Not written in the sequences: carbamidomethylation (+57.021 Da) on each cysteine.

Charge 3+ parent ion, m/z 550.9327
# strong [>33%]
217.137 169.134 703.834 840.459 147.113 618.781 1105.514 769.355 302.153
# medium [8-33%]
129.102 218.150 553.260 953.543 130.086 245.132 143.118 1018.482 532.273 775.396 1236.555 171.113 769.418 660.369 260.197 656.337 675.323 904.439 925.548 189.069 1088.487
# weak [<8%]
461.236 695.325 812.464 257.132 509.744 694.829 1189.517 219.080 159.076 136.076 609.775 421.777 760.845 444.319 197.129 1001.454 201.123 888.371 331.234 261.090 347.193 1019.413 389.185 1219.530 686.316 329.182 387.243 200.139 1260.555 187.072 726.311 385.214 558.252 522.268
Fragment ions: 147.113 = y1 +K; 218.150 = y2 +A; 347.193 = y3 +E; 461.236 = y4 +N; 532.273 = y5 +A; 660.369 = y6 +K; 775.396 = y7 +D; 904.439 = y8 +E; 1018.482 = y9 +N; 509.744 = y9^2; 1105.514 = y10 +S; 553.260 = y10^2; 1236.555 = y11 +M; 618.781 = y11^2; 675.323 = y12^2 +L; 703.834 = y13^2 +G; 769.355 = y14^2 +M; 245.132 = b2 +IM; 302.153 = b3 +G; 129.102 = y1-H2O; 130.086 = y1-NH3; 200.139 = y2-H2O; 201.123 = y2-NH3; 329.182 = y3-H2O; 1001.454 = y9-NH3; 1088.487 = y10-NH3; 1219.530 = y11-NH3; 609.775 = y11-H2O^2; 694.829 = y13-H2O^2; 695.325 = y13-NH3^2; 760.845 = y14-NH3^2; 217.137 = a2; 143.118 = int(GL-CO); 171.113 = int(GL); 189.069 = int(MG); 219.080 = int(MS); 389.185 = int(GLMS)
Top candidate: IMGLMSNEDKANEAK 99%
Mods: none
Chemical formula: C67H115N19O25S2
Theoretical neutral mass: 1649.7753 Da
Precursor mass error: +0.6 ppm
Explained intensity: 72%
Species: Sulfurospirillum multivorans

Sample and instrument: The study's record names Sulfurospirillum multivorans and Sulfurospirillum cavolei NBRC 109482. Sample details: material: cells; extract: crude extract, short SDS gel cleanup. Protease: trypsin. Mass spectrometer Orbitrap Fusion, fragmentation HCD.